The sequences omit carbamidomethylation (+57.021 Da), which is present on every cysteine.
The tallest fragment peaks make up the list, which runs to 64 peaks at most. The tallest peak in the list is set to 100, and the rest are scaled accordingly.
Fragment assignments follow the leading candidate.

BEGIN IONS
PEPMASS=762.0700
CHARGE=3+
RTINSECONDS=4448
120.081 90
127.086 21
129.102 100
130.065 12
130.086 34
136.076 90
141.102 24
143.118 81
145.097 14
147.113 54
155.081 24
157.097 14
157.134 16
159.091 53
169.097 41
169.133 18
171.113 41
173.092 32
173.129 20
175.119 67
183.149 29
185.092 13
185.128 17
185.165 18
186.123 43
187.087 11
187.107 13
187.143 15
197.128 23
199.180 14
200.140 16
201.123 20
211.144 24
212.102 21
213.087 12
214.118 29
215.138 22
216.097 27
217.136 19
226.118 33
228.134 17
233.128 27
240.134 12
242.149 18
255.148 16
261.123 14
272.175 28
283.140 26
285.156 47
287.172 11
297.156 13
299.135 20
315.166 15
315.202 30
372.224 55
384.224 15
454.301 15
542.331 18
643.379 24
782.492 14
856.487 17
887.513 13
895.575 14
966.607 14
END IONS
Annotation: 147.113 [y1 +K], 315.202 [y3 +PA], 372.224 [y4 +G], 542.331 [y6 +GI], 643.379 [y7 +T], 171.113 [b2 +AV], 285.156 [b3 +N], 384.224 [b4 +V], 129.102 [y1-H2O], 130.086 [y1-NH3], 200.140 [y2-H2O], 201.123 [y2-NH3], 143.118 [a2], 226.118 [int GPA], 228.134 [int GIG], 297.156 [int VNT-H2O], 315.166 [int VNT]
Proposed peptide: AVNVNTANKDELQMLTGIGPAK [probable, 90%]
PTMs: none | Molecular formula: C97H166N28O33S | Precursor error: -0.5 ppm | Bonds covered: 8 of 21 | Neutral mass: 2283.188 Da | Order not shown by the fragments: A1-V2, N5-L15, G17-I18, P20-A21

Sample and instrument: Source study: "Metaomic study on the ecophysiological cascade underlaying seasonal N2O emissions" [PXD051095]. Enzyme: trypsin. These are HCD spectra acquired on Q Exactive Plus.